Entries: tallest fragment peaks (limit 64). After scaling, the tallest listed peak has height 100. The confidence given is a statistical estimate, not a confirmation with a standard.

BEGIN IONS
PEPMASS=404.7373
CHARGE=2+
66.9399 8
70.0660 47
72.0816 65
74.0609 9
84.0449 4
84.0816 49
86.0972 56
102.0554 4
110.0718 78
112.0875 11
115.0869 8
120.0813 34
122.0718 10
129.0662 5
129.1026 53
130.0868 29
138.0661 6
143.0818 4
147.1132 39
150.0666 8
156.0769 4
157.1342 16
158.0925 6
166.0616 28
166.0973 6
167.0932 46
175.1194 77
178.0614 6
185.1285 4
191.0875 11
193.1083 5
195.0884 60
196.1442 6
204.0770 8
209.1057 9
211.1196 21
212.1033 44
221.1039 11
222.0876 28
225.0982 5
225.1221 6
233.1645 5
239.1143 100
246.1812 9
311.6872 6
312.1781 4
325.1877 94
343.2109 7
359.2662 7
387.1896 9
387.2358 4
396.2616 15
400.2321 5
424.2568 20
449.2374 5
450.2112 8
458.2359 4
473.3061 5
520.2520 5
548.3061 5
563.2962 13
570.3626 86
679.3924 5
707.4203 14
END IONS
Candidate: THPNLVK 99%
Modified residues: none
Calculated monoisotopic mass: 807.4603 Da
Mass error: -0.3 ppm
Matched intensity: 62%
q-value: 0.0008
From protein: Transcription termination/antitermination protein NusA (nusA, A0ABY3Z2B0)
Position in protein: 180-186
Taxon: Streptomyces rimosus
Neutral mass: 807.460 Da
Order not fixed by the main ion series: none
Fragment matches: 70.0660 Imm-P | 72.0816 Imm-V | 74.0609 a1 | 84.0816 Imm-K-NH3 | 86.0972 Imm-L/I | 110.0718 Imm-H | 129.1026 y1-H2O | 130.0868 y1-NH3 | 147.1132 y1 | 211.1196 a2 | 212.1033 int PN | 221.1039 b2-H2O | 239.1143 b2 | 246.1812 y2 | 325.1877 int PNL | 359.2662 y3 | 424.2568 int PNLV | 450.2112 b4 | 473.3061 y4 | 563.2962 b5 | 570.3626 y5 | 707.4203 y6

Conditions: The sample was sourced from Streptomyces rimosus subsp. rimosus. Sample conditions: material: cells. The digestion used trypsin. Acquisition instrument: Q Exactive HF. Fragment peaks have been charge-reduced to 1+ wherever their charge could be determined.